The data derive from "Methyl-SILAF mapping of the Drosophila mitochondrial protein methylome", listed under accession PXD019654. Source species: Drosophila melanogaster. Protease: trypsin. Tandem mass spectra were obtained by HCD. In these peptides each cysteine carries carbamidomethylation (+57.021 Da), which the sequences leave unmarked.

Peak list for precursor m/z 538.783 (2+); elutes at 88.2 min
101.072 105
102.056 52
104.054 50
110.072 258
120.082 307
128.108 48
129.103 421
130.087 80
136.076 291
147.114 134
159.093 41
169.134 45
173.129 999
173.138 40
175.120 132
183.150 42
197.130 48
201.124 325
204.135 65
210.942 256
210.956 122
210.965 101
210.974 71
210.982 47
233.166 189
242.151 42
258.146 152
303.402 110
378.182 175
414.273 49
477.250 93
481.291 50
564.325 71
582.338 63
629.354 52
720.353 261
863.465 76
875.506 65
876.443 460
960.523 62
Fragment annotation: 147.114 -> y1+; 378.182 -> y3+; 477.250 -> y4+; 720.353 -> y6+; 876.443 -> y8+; 201.124 -> b2+; 258.146 -> b3+; 129.103 -> y1-H2O+; 130.087 -> y1-NH3+; 173.129 -> a2+; 159.093 -> immonium W
Best candidate: TVGVGWVCAK, probability 99%
Calculated mass: 1075.5485 Da
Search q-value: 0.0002
Residues whose order the peaks leave open: T1-V2, G5-W6, C8-A9